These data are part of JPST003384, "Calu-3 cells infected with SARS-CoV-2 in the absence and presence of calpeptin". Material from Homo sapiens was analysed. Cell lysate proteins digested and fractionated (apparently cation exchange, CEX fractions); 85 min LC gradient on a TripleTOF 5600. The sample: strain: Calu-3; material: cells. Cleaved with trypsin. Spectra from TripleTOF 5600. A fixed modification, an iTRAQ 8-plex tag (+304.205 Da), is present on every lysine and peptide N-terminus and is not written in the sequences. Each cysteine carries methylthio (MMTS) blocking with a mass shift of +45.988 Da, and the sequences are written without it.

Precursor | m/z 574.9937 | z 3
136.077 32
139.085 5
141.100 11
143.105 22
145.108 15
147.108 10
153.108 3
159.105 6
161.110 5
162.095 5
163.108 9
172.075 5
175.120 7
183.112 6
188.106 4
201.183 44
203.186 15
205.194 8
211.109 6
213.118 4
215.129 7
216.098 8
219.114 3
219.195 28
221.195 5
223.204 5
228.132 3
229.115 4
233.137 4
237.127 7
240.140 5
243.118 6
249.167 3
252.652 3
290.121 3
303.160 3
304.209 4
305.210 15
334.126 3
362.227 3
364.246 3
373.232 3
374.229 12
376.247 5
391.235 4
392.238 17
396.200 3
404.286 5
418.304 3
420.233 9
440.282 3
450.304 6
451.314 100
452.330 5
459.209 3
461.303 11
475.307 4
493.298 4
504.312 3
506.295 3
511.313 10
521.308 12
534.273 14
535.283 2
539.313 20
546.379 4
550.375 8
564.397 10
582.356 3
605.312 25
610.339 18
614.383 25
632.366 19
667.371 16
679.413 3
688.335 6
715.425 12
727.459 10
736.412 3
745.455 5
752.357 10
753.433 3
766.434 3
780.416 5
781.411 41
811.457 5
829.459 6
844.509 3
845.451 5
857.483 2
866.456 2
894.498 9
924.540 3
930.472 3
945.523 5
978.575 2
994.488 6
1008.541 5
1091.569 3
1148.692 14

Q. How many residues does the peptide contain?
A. 10 amino acid residues.

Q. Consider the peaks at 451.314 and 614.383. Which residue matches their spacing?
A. The two peaks differ by 163.069; this matches tyrosine (Y), residue mass 163.063.

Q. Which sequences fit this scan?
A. SFAGNLNTYK (confidence 99%)

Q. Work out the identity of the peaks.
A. 136.077 [imm Y], 305.210 [cleaved tag], 364.246 [a1], 392.238 [b1], 451.314 [y1], 511.313 [a2], 521.308 [b2-H2O], 539.313 [b2], 582.356 [a3], 610.339 [b3], 614.383 [y2], 667.371 [b4], 715.425 [y3], 781.411 [b5], 811.457 [y4-H2O], 829.459 [y4], 894.498 [b6], 924.540 [y5-H2O], 1008.541 [b7], 1091.569 [b8-H2O]

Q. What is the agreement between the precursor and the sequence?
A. We calculate m/z 574.9927, so the error is +1.8 ppm.

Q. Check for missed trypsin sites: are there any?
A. Zero.